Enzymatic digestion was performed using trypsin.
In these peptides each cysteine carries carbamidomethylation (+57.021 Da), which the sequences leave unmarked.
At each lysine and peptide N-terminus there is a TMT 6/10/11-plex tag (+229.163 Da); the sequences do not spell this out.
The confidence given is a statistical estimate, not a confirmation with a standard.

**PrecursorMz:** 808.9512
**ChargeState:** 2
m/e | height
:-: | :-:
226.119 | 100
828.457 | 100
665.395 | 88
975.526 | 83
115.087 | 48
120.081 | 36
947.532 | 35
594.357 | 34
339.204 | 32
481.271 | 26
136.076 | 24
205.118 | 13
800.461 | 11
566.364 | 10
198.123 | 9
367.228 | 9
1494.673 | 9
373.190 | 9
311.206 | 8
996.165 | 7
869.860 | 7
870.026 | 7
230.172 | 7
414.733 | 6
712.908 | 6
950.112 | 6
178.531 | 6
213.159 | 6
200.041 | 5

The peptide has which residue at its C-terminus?
Valine (V)

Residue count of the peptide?
12 residues.

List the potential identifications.
HNIAYFPQIVSV, 0.99

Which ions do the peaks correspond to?
120.081 F immonium | 136.076 Y immonium | 198.123 internal PQ-CO | 205.118 y2 | 213.159 internal IV | 226.119 internal PQ | 230.172 tag ion | 339.204 internal PQI | 367.228 b1 | 373.190 internal FPQ | 481.271 b2 | 566.364 a3 | 594.357 b3 | 665.395 b4 | 800.461 a5 | 828.457 b5 | 947.532 a6 | 975.526 b6

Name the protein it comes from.
Isochorismatase domain-containing protein 2 (ISOC2, Q96AB3), residues 29 to 40.